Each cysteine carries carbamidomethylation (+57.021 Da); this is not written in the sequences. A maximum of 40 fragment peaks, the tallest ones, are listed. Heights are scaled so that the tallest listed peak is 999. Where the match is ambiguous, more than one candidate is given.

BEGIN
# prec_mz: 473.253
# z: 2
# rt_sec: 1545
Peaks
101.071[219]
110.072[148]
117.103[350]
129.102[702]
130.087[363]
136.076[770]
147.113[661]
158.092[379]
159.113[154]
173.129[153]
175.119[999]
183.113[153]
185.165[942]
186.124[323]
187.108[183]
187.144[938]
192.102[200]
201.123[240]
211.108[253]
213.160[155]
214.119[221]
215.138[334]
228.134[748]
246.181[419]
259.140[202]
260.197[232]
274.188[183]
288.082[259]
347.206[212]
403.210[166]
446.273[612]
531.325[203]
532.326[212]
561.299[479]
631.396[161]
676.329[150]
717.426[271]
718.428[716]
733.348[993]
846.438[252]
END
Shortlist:
1) VLGDDVATR (99%)
Modifications: none; Formula: C39H68N12O15; Calculated mass: 944.4927 Da; Explained intensity: 37%; Cleavages seen: 7 of 8; Species: Drosophila melanogaster
Interpreted peaks: 158.092 is y1-NH3 | 175.119 is y1 | 185.165 is a2 | 213.160 is b2 | 259.140 is y2-NH3 | 288.082 is GDD internal | 347.206 is y3 | 446.273 is y4 | 561.299 is y5 | 676.329 is y6 | 733.348 is y7 | 846.438 is y8

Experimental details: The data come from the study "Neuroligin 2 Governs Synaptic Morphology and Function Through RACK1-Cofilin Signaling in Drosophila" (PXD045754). Species: Drosophila melanogaster. The study asks how Drosophila Neuroligin 2 (DNlg2) controls F-actin assembly at the neuromuscular junction. Mass spectrometry was used to find DNlg2-interacting proteins. One experiment used GFP-Trap pull-down of EGFP-tagged DNlg2 against a GFP-only control. The other used GST pull-downs of the extracellular and intracellular DNlg2 fragments incubated with adult fly head lysate. Sample details: extract: affinity pull-down. The proteins were cleaved with trypsin. Instrument used: Q Exactive. Fragmentation used: HCD.